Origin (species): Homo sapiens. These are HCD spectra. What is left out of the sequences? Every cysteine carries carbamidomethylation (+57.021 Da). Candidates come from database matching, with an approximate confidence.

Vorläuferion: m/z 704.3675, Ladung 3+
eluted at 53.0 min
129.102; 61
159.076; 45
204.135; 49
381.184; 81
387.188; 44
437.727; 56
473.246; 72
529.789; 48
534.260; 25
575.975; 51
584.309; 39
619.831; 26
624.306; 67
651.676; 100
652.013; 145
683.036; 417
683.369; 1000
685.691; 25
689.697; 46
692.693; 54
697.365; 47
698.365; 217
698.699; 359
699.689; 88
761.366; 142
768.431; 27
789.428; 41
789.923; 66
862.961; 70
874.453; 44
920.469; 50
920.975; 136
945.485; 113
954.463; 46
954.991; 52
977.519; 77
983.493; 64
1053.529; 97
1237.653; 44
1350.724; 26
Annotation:
- 129.102: y1-18
- 159.076: b2
- 204.135: y2
- 381.184: y7(2+)
- 387.188: b4
- 437.727: y8(2+)
- 473.246: y9(2+)
- 529.789: y10(2+)
- 534.260: b5
- 624.306: y6
- 651.676: y17(3+)
- 652.013: y17(3+) isotope
- 683.036: prec-64(3+)
- 683.369: prec-64(3+) isotope
- 697.365: y7-64
- 698.365: prec-18(3+)
- 698.699: prec-17(3+)
- 761.366: y7
- 789.428: y14(2+)
- 789.923: y14(2+) isotope
- 862.961: y15(2+)
- 874.453: y8
- 920.469: y16(2+)
- 945.485: y9
- 954.463: b8
- 1053.529: b9
- 1237.653: b11
- 1350.724: b12
Putative peptide: GTLDFKEYVIALHM(ox)TTAGK
Confidence: confident
PTMs: oxidation on M14 | Calculated monoisotopic mass: 2110.0769 Da | Precursor error: +1.8 ppm | Backbone bonds with an ion: 11 of 18 | Taxon: Homo sapiens | Measured neutral mass: 2110.081 Da